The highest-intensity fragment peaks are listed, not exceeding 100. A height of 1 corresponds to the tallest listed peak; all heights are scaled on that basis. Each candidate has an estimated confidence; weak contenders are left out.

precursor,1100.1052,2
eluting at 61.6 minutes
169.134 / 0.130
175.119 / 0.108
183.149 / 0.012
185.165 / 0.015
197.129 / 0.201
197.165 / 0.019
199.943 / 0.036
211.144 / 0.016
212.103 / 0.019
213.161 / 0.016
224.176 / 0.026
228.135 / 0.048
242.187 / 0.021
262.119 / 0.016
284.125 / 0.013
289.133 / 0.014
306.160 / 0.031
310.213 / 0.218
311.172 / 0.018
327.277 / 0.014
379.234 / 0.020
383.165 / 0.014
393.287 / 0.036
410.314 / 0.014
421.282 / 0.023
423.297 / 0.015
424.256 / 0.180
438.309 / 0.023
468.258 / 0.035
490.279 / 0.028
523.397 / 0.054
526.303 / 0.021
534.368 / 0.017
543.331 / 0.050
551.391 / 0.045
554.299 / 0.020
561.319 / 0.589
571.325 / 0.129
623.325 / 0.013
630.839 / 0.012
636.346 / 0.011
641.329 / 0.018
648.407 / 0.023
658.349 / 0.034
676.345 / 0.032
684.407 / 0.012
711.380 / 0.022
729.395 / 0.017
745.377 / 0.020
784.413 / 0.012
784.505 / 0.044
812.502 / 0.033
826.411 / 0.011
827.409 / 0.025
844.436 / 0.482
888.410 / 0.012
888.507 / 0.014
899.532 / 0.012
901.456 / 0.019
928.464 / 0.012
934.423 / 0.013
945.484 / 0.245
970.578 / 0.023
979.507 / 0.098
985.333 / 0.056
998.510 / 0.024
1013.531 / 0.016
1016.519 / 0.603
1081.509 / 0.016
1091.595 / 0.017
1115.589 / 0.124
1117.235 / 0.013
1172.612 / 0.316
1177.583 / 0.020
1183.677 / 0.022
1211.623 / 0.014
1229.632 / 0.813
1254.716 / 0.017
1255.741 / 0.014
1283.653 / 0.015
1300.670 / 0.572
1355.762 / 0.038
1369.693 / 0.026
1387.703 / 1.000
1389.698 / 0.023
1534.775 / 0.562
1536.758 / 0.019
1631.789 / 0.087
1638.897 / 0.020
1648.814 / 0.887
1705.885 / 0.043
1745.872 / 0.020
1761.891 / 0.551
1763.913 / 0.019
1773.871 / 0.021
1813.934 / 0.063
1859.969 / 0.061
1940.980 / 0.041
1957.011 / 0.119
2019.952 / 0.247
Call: KLPVLNFSAGGVATPADAALMR
Reliability: almost certain
Chemical formula: C98H163N27O28S | Error: +3.5 ppm | Bond coverage: 17 of 21 | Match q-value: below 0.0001 | From protein: Pyridoxal 5'-phosphate synthase subunit PdxS (pdxS, A0A0B7GZH6)
Annotated peaks: 169.134 internal-PV-CO; 175.119 y1+; 183.149 internal-LP-CO; 185.165 internal-VL-CO; 197.129 internal-PV; 211.144 internal-LP; 213.161 internal-VL; 224.176 b2-H2O+; 228.135 internal-LN; 242.187 b2+; 262.119 internal-NF; 284.125 internal-PAD; 289.133 y2-NH3+; 306.160 y2+; 310.213 internal-LPV; 410.314 a4+; 421.282 b4-NH3+; 423.297 internal-LPVL; 424.256 internal-PVLN; 438.309 b4+; 490.279 y4+; 523.397 a5+; 534.368 b5-NH3+; 551.391 b5+; 561.319 y5+; 571.325 internal-PVLNF; 648.407 b6-NH3+; 676.345 y6+; 784.505 a7+; 812.502 b7+; 827.409 y8-NH3+; 844.436 y8+; 899.532 b8+; 928.464 y9-NH3+; 945.484 y9+; 970.578 b9+; 979.507 y20++; 998.510 y10-H2O+; 1016.519 y10+; 1091.595 precursor-NH3++; 1115.589 y11+; 1172.612 y12+; 1183.677 b12+; 1211.623 y13-H2O+; 1229.632 y13+; 1254.716 b13+; 1283.653 y14-NH3+; 1300.670 y14+; 1355.762 b14+; 1369.693 y15-H2O+; 1387.703 y15+; 1534.775 y16+; 1631.789 y17-NH3+; 1638.897 b17+; 1648.814 y17+; 1761.891 y18+; 1940.980 y20-NH3+

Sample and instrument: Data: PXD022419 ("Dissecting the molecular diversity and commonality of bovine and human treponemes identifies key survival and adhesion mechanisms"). Peptides were produced with trypsin as the protease. Data acquired on Q Exactive.